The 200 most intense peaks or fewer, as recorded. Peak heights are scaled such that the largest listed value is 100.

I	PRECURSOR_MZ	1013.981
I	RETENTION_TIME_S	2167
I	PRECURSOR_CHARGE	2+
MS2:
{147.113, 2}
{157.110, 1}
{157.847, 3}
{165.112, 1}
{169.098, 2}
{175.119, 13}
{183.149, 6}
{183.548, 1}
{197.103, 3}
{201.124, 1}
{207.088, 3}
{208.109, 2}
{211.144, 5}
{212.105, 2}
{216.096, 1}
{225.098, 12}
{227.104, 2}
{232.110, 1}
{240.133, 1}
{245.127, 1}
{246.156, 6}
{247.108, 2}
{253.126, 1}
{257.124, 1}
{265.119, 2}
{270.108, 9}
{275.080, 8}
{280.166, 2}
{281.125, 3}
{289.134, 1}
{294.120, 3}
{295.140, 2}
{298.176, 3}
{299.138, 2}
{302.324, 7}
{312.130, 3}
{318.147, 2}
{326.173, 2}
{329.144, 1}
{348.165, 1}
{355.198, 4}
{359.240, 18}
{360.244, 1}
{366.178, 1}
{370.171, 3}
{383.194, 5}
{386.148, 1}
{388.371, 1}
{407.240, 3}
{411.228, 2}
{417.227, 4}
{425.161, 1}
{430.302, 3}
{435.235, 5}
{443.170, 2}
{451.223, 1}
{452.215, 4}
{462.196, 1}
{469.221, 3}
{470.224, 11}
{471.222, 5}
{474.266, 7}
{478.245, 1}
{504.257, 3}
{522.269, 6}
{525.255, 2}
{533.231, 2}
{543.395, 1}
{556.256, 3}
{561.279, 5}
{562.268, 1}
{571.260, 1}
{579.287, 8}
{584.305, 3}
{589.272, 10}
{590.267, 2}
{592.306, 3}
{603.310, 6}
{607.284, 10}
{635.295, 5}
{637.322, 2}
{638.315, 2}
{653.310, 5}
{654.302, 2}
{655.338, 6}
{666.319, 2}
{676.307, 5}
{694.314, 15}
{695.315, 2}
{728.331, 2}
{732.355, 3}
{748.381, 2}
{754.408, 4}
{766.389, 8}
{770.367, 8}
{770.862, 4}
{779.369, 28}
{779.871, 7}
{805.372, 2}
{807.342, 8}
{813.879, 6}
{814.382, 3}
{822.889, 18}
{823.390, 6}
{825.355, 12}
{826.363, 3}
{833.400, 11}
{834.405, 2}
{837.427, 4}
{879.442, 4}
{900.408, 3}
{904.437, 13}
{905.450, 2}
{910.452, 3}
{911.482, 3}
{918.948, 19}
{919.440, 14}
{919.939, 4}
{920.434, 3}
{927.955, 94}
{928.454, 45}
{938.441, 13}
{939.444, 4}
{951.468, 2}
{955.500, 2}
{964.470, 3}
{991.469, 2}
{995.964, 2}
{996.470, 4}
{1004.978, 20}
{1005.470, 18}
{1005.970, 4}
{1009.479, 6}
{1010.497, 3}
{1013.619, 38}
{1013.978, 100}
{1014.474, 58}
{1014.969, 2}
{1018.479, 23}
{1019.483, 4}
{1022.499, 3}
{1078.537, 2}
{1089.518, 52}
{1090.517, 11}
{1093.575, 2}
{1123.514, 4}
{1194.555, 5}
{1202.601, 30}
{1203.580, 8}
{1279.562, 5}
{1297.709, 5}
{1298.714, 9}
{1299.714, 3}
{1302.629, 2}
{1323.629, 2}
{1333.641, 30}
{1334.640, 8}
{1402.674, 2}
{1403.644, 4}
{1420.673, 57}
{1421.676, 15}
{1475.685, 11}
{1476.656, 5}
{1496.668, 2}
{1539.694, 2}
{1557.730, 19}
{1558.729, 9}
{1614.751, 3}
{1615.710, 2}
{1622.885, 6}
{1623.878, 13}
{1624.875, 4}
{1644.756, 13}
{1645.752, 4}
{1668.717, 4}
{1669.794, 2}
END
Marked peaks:
175.12  y1 +R
246.16  y2 +A
359.24  y3 +I
474.27  y4 +D
603.31  y5 +E
732.36  y6 +E
833.40  y7 +T
904.44  y8 +A
1018.48  y9 +N
1089.52  y10 +A
1202.60  y11 +I
1333.64  y12 +M
1420.67  y13 +S
1557.73  y14 +H
779.37  y14++
1644.76  y15 +S
822.89  y15++
927.96  y17++ +PL
270.11  b3 +GDP
383.19  b4 +L
470.22  b5 +S
607.28  b6 +H
694.31  b7 +S
825.36  b8 +M
938.44  b9 +I
1009.48  b10 +A
1123.51  b11 +N
562.27  b11++
1194.56  b12 +A
1668.72  b16
157.11  y1-H2O
1402.67  y13-H2O
1403.64  y13-NH3
770.37  y14-H2O++
813.88  y15-H2O++
918.95  y17-H2O++
452.22  b5-H2O
589.27  b6-H2O
676.31  b7-H2O
807.34  b8-H2O
991.47  b10-H2O
355.20  a4
579.29  a6
666.32  a7
1004.98  precursor-H2O++
1013.98  precursor++
183.15  internal PL-CO
197.10  internal SH-CO
201.12  internal LS
207.09  internal SH-H2O
211.14  internal PL
225.10  internal SH
257.12  internal ANA
280.17  internal PLS-H2O
294.12  internal SHS-H2O
298.18  internal PLS
312.13  internal SHS
326.17  internal DPL
435.24  internal PLSH
443.17  internal SHSM
469.22  internal HSMI
522.27  internal PLSHS
653.31  internal PLSHSM
360.24  y3 13C
695.32  b7 13C
770.86  y14-H2O++ 13C
779.87  y14++ 13C
814.38  y15-H2O++ 13C
823.39  y15++ 13C
826.36  b8 13C
834.41  y7 13C
928.45  y17++ 13C
939.44  b9 13C
1014.47  precursor++ 13C
1014.97  precursor++ 13C2
1019.48  y9 13C
1090.52  y10 13C
1334.64  y12 13C
1421.68  y13 13C
1558.73  y14 13C
1645.75  y15 13C
Hits: {"GDPLSHSMIANATEEDIAR": "99%"}
Mods: none
Calculated mass: 2025.9426 Da
Intensity explained: 74%
Bond coverage: 17 of 18
Protein: Chromosome Segregation Family protein (QR46_2645, A0A132NTF7)
Protein's organism: Giardia duodenalis
Order not fixed by the main ion series: G1-D2

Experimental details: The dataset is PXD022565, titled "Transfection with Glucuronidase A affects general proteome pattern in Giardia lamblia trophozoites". The sample under study is from Giardia duodenalis assemblage B. The study tests how stable transfection with a plasmid expressing a foreign gene (E. coli glucuronidase A, GusA, with a puromycin resistance marker) changes the whole proteome of Giardia lamblia WBC6 trophozoites. Untransfected and GusA-transfected trophozoites were compared by label-free shotgun proteomics with three biological replicates each and three repeat injections. Conditions of this sample: strain: WBC6; material: trophozoites; genotype: wild type (untransfected); medium: modified TYI-S-33. Digested with trypsin. Note that the data were acquired on Q Exactive HF with HCD fragmentation.